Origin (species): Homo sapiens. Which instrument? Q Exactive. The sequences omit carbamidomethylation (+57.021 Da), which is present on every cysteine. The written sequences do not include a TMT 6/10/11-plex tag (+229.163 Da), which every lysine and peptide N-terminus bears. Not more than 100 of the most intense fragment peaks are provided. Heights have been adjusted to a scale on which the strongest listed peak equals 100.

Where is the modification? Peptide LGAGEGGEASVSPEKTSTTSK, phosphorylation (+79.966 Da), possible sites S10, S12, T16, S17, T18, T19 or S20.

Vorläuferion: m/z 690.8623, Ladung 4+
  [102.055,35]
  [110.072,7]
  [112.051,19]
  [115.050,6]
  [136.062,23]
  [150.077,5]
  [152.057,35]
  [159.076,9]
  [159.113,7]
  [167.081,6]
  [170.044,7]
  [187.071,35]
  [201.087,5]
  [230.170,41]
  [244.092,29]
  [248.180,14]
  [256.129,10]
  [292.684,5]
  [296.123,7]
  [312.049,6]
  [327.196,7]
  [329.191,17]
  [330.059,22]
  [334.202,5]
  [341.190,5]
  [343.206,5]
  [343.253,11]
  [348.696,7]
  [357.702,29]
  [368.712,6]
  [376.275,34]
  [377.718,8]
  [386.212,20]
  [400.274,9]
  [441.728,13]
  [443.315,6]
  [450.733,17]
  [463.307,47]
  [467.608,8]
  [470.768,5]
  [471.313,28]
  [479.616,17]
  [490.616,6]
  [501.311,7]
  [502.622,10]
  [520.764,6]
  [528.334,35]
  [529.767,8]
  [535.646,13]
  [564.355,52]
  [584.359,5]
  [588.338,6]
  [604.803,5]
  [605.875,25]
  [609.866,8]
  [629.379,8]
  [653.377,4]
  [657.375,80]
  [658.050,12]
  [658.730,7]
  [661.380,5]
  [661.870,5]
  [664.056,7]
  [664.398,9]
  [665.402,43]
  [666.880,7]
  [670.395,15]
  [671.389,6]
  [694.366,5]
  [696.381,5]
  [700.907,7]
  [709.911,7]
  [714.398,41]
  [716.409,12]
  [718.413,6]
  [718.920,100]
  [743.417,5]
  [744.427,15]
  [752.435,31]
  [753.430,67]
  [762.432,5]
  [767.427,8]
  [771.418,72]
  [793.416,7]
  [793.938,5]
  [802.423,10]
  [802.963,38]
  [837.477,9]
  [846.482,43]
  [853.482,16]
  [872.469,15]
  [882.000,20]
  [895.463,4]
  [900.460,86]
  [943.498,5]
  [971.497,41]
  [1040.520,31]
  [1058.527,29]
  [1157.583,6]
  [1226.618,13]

S12, not S10, is consistent with y10(2+) at 802.423 and b10 at 1058.527. When tested against y9(3+) at 479.616, y7(2+) at 605.875 and y9(2+) at 718.920, the placement at S12 holds and the placement at T16 does not. The modification must be on S12, not on S17, to fit y7(2+) at 605.875, y9(2+) at 718.920 and y5 at 752.435. The modification lies on S12, hence LGAGEGGEASVS(ph)PEKTSTTSK.

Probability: 99%
Marked peaks: y1 = 376.275; y2 = 463.307; y3 = 564.355; y4 = 665.402; y5 = 752.435; y6 = 853.482; y7(2+) = 605.875; y8(2+) = 670.395; y9(2+) = 718.920; y9(3+) = 479.616; y10(2+) = 802.423; y12(2+) = 895.463; b1 = 343.253; b2 = 400.274; b3 = 471.313; b4 = 528.334; b5 = 657.375; b6 = 714.398; b7 = 771.418; b8 = 900.460; b9 = 971.497; b10 = 1058.527; y9-H2O(2+) = 709.911; y10-H2O(2+) = 793.416; y11-H3PO4(2+) = 802.963; y12-H3PO4(2+) = 846.482; y13-H3PO4(2+) = 882.000; b6-H2O = 696.381; b10-H2O = 1040.520; b12-H3PO4 = 1226.618; a3 = 443.315; a5 = 629.379; a7 = 743.417; a8 = 872.469; a9 = 943.498; int. GG = 115.050; int. AS = 159.076; int. GE = 187.071; int. EA = 201.087; int. GEG = 244.092; int. PEK = 584.359; imm. E = 102.055; whole tag = 230.170